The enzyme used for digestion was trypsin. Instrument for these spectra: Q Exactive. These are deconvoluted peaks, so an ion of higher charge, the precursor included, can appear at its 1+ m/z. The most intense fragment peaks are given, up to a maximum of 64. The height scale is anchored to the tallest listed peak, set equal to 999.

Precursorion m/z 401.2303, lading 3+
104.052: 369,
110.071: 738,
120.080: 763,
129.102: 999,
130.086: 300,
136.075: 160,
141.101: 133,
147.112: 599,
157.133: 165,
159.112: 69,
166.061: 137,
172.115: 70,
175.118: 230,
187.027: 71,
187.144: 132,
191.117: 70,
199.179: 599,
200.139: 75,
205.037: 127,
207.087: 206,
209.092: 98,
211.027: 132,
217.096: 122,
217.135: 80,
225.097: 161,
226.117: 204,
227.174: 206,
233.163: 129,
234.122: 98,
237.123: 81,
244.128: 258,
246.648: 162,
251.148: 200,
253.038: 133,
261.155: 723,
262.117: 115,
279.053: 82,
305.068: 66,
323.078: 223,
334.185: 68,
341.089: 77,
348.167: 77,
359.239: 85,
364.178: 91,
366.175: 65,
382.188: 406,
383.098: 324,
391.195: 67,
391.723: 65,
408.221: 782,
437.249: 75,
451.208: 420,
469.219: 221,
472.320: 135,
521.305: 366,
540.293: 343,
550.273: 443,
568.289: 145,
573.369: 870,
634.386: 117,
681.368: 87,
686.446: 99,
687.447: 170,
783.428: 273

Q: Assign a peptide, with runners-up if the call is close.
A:
1) MIHSVLIFNK, 0.99

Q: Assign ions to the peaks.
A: 104.052 [M immonium]; 110.071 [H immonium]; 120.080 [F immonium]; 129.102 [y(1)-H2O]; 130.086 [y(1)-NH3]; 147.112 [y(1)]; 199.179 [internal LI-CO]; 207.087 [internal HS-H2O]; 217.135 [a(2)]; 225.097 [internal HS]; 227.174 [internal LI]; 234.122 [internal FN-CO]; 244.128 [y(2)-NH3]; 251.148 [internal IH]; 261.155 [y(2)]; 262.117 [internal FN]; 364.178 [b(3)-H2O]; 382.188 [b(3)]; 391.195 [y(3)-NH3]; 408.221 [y(3)]; 437.249 [internal IHSV]; 451.208 [b(4)-H2O]; 469.219 [b(4)]; 521.305 [y(4)]; 540.293 [a(5)]; 550.273 [b(5)-H2O]; 568.289 [b(5)]; 634.386 [y(5)]; 681.368 [b(6)]

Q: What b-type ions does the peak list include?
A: b3, b4, b5 and b6.

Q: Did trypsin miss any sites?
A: No missed sites.

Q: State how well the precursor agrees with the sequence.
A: theoretical_mz=401.2302; error=+0.1 ppm.